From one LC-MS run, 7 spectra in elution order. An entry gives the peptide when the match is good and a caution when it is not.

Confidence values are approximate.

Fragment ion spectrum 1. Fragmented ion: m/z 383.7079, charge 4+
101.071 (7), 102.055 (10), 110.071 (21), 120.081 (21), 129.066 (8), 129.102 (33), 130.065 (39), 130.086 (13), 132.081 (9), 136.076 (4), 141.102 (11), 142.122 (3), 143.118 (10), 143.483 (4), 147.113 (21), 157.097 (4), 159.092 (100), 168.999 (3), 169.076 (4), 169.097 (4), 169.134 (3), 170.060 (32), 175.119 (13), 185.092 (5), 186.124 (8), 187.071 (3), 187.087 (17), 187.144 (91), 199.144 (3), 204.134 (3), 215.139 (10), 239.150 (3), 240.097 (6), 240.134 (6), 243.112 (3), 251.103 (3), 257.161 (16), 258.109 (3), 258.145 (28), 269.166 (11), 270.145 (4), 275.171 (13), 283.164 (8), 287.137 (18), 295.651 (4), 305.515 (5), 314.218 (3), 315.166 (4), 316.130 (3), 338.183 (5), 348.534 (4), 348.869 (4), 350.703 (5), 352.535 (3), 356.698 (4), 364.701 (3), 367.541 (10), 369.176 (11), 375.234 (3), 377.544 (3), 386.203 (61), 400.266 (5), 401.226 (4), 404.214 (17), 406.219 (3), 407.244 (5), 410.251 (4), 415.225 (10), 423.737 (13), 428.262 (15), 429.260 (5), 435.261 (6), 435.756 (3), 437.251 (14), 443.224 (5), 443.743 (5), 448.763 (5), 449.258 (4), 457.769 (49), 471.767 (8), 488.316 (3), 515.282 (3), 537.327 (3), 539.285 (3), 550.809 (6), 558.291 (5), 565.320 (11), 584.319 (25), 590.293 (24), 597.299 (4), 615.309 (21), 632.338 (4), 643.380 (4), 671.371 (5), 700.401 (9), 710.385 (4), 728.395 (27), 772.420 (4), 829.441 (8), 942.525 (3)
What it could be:
* TIK[+57.0215]KDEGIWEQK | 0.30
* TIKK[+57.0215]DEGIWEQK | 0.30
* TIKKD[+57.0215]EGIWEQK | 0.10
Annotated peaks (best match): 159.092 = immonium W, 187.144 = a2, 386.203 = y3-H2O, 129.102 = y1-H2O, 258.145 = b6^3+, 590.293 = y4, 147.113 = y1, 287.137 = y4-NH3^2+, 404.214 = y3, 257.161 = y2-H2O, 130.086 = y1-NH3, 275.171 = y2, 102.055 = immonium E, 215.139 = b2, 415.225 = b7^2+, 829.441 = b7, 471.767 = b8^2+, 101.071 = immonium Q, 558.291 = int. K[+57.0215]KDE, 643.380 = b5, 772.420 = b6, 295.651 = y4^2+, 942.525 = b8, 406.219 = b7-H2O^2+

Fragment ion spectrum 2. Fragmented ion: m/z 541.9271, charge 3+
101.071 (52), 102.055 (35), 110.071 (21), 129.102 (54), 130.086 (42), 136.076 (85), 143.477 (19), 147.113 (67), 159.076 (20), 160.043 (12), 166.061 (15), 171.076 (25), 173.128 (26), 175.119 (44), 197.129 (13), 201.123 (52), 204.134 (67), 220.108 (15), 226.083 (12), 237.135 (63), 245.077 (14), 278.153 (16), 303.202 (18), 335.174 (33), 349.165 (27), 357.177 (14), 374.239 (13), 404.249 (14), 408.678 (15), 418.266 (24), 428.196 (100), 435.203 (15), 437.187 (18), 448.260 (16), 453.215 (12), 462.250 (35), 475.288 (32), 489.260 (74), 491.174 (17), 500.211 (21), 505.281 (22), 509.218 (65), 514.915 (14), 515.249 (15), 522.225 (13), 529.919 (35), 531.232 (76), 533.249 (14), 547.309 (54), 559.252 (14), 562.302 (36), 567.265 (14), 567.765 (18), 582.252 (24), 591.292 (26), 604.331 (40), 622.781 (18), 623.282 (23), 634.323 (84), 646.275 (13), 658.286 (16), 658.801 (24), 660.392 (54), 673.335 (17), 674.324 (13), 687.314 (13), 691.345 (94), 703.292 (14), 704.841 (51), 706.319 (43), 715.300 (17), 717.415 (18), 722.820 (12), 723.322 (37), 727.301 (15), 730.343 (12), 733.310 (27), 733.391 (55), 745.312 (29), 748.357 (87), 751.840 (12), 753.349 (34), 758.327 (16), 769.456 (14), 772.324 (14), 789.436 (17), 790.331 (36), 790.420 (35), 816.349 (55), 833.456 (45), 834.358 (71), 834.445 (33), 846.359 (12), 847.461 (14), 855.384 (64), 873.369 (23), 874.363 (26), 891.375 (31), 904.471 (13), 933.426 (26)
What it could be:
* ASERDSSTVENLM[+57.0215]K | 0.60
* ASERDSSTVE[+57.0215]NLMK | 0.10
Annotated peaks (best match): 691.345 = y5, 834.358 = b8, 147.113 = y1, 816.349 = b8-H2O, 129.102 = y1-H2O, 130.086 = y1-NH3, 562.302 = y4, 102.055 = immonium E, 790.420 = y6, 335.174 = y2, 733.310 = b7, 933.426 = b9, 159.076 = b2, 715.300 = b7-H2O, 673.335 = y5-H2O, 448.260 = y3, 408.678 = b8-H2O^2+, 559.252 = b5, 646.275 = b6, 674.324 = y5-NH3

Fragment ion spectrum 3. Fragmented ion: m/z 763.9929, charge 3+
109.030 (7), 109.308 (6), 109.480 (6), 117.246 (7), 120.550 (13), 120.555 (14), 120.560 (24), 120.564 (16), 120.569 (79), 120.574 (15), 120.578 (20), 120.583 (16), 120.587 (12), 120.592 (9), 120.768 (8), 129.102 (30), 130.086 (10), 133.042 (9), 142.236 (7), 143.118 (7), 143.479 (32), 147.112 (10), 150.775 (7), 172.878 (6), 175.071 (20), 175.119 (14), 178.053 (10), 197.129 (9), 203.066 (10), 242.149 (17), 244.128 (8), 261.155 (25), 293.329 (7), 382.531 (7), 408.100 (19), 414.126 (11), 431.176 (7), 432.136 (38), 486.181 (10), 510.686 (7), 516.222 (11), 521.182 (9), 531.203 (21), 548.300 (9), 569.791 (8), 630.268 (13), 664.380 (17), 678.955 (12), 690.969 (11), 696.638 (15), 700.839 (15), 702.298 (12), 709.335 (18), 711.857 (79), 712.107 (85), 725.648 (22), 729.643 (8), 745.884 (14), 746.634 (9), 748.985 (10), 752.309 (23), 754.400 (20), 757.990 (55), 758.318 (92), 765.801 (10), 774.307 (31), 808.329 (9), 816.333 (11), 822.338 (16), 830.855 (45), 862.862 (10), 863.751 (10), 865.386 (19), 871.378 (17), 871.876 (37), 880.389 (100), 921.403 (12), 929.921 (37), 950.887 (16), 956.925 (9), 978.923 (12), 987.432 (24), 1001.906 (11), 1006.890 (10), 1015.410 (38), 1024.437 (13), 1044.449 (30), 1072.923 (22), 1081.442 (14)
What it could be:
* DSNDVVILNSNSESTTGEENK with a calcium ion in place of two protons (+37.947 Da); the site is not settled | 0.40
Annotated peaks: 880.389 = y16^2+, 758.318 = precursor-NH3^3+, 757.990 = precursor-H2O^3+, 830.855 = y15^2+, 432.136 = b4, 929.921 = y17^2+, 871.876 = y16-NH3^2+, 774.307 = y14^2+, 129.102 = y1-H2O, 1044.449 = y19^2+, 261.155 = y2, 987.432 = y18^2+, 725.648 = y20^3+, 531.203 = b5, 175.071 = a2, 865.386 = y8, 871.378 = y16-H2O^2+, 822.338 = y15-NH3^2+, 696.638 = y19^3+, 630.268 = b6, 978.923 = y18-NH3^2+, 921.403 = y17-NH3^2+, 414.126 = b4-H2O, 130.086 = y1-NH3, 203.066 = b2, 147.112 = y1, 765.801 = y14-NH3^2+, 244.128 = y2-NH3

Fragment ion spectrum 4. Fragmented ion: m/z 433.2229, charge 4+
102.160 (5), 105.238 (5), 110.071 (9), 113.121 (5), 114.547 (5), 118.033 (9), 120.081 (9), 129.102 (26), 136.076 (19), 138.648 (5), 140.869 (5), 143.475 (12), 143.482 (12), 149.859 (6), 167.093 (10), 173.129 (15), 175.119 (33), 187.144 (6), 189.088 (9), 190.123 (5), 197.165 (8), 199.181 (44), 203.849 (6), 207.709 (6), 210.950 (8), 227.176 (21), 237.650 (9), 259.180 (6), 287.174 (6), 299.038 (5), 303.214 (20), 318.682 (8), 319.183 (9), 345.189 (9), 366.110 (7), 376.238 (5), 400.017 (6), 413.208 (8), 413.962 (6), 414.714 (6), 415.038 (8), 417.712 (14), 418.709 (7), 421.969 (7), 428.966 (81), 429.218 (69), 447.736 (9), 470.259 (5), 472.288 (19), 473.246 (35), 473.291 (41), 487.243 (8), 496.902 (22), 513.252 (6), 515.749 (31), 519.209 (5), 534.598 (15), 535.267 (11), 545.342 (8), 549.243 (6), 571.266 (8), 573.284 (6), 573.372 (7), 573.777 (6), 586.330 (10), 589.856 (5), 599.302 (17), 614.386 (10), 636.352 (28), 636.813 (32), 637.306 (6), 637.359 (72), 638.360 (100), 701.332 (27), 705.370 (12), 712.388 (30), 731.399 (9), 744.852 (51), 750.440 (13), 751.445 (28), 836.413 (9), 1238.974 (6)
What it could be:
* KLSELEH[+57.0215]MC[+57.0215]LEKR | 0.70
* KLSELE[+57.0215]HMC[+57.0215]LEKR | 0.05
Annotated peaks (best match): 428.966 = precursor-NH3^4+, 429.218 = precursor-NH3^4+ iso1, 744.852 = y11^2+, 175.119 = y1, 636.813 = y9^2+, 515.749 = y7^2+, 701.332 = y10^2+, 496.902 = y11^3+, 303.214 = y2, 534.598 = y12^3+, 705.370 = y5, 447.736 = b7^2+, 836.413 = y6, 110.071 = immonium H, 545.342 = y4, 571.266 = y8-H2O^2+, 418.709 = y6^2+, 513.252 = b8^2+

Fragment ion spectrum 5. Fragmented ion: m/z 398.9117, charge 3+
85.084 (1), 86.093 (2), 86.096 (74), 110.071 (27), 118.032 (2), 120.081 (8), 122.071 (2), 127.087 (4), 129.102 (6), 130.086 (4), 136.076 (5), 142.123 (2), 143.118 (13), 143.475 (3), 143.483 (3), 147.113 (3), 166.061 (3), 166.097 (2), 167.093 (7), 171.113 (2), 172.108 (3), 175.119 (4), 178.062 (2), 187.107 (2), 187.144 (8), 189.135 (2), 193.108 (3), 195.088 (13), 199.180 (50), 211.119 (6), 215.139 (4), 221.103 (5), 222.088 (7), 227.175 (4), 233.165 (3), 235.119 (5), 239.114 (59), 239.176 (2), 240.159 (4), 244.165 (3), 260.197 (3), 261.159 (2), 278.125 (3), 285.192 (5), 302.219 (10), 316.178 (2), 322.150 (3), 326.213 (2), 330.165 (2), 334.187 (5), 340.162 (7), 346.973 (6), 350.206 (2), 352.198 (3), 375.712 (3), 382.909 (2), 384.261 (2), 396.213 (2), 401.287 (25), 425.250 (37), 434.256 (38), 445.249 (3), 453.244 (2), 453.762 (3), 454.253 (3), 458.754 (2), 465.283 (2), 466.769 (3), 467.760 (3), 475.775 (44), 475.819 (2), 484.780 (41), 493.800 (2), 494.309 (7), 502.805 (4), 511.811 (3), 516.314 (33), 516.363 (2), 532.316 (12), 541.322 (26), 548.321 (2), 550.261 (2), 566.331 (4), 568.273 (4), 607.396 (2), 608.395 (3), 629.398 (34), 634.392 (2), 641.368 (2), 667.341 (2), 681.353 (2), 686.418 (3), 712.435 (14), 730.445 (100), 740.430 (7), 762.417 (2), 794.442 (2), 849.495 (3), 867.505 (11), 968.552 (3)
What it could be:
* LITHTLDVIR[+14.0157] | 0.90
Modified residues: methylation on R10; Precursor mass error: +0.1 ppm; Bond coverage: 9 of 9; Residues whose order the peaks leave open: none
Annotated peaks: 730.445 = y6, 86.096 = immonium L/I, 239.114 = int. TH, 199.180 = a2, 475.775 = y8-H2O^2+, 484.780 = y8^2+, 434.256 = y7^2+, 425.250 = y7-H2O^2+, 629.398 = y5, 516.314 = y4, 110.071 = immonium H, 541.322 = y9^2+, 401.287 = y3, 712.435 = y6-H2O, 532.316 = y9-H2O^2+, 867.505 = y7, 302.219 = y2, 187.144 = int. IT-CO, 340.162 = int. THT, 211.119 = int. TH-CO, 221.103 = int. TH-H2O, 285.192 = y2-NH3, 334.187 = int. ITH-H2O, 215.139 = int. IT, 566.331 = b5, 227.175 = b2, 352.198 = int. ITH, 322.150 = int. THT-H2O, 172.108 = y1-NH3, 968.552 = y8, 849.495 = y7-H2O, 189.135 = y1, 330.165 = int. TLD, 548.321 = b5-H2O, 453.244 = int. ITHT, 794.442 = b7, 384.261 = y3-NH3, 465.283 = b4

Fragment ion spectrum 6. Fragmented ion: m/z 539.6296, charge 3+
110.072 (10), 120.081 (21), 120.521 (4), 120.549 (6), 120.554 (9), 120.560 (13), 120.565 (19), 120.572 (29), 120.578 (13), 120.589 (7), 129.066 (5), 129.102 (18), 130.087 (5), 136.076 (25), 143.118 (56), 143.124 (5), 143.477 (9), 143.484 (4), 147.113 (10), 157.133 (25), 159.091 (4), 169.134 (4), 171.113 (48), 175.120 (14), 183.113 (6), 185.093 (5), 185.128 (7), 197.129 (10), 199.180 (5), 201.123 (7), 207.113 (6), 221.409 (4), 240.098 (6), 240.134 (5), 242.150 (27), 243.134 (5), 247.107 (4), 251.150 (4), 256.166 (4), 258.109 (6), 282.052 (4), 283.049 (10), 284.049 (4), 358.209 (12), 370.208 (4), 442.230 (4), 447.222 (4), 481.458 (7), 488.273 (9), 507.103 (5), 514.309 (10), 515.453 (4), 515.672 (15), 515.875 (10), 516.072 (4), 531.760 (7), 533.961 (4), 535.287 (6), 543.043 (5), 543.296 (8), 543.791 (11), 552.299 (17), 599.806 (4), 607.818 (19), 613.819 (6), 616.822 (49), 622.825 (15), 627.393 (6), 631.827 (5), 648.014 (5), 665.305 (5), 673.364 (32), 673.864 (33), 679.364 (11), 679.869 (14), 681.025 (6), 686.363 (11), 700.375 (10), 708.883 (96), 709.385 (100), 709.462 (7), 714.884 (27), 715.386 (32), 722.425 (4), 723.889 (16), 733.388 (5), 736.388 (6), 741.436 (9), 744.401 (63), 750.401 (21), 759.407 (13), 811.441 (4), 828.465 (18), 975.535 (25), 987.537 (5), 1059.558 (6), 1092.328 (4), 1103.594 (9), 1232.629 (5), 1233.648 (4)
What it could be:
* VATLEQFSNLRPNK | 0.75
Annotated peaks: 143.118 = a2, 616.822 = y10^2+, 171.113 = b2, 673.864 = y11^2+ iso1, 715.386 = y12-H2O^2+ iso1, 673.364 = y11^2+, 714.884 = y12-H2O^2+, 975.535 = y8, 750.401 = y13-H2O^2+, 120.081 = immonium F, 607.818 = y10-H2O^2+, 828.465 = y7, 129.102 = y1-H2O, 552.299 = y9^2+, 723.889 = y12^2+, 759.407 = y13^2+, 358.209 = y3, 543.791 = y9-NH3^2+, 514.309 = y4, 147.113 = y1, 741.436 = y6, 488.273 = y8^2+, 543.296 = y9-H2O^2+, 627.393 = y5, 1232.629 = y10, 130.087 = y1-NH3, 811.441 = y7-NH3

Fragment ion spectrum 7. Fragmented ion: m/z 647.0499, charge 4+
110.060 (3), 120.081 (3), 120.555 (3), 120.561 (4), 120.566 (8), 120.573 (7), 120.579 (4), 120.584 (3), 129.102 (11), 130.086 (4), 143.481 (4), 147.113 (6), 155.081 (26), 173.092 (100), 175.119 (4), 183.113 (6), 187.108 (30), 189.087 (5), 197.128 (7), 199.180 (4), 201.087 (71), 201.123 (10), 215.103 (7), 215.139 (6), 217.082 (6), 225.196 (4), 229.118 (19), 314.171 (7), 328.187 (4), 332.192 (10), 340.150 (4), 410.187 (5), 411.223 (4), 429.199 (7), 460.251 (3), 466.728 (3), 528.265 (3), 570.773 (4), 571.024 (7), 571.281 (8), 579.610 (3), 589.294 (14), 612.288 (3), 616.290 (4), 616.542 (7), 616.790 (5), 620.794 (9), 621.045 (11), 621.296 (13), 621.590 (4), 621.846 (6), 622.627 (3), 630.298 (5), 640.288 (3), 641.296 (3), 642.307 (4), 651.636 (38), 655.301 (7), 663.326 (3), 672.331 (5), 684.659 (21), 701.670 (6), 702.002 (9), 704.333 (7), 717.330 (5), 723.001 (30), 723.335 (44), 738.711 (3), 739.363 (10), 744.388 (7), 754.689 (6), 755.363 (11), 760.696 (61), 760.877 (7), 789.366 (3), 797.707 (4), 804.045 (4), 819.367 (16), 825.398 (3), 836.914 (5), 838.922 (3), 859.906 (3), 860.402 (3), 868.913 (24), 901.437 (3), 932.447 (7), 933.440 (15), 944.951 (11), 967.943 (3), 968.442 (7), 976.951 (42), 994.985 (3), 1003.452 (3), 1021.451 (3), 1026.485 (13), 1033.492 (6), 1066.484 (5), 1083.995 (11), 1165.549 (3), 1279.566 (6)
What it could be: none found

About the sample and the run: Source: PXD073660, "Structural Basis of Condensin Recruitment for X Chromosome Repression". The sample was prepared from Caenorhabditis elegans. Conditions of this sample: treatment: BS3 cross-linking; dose: 0.5 mM BS3; extract: in-gel trypsin digest of cross-linked bands. Enzyme used for proteolysis: trypsin. Instrument used: Orbitrap Ascend.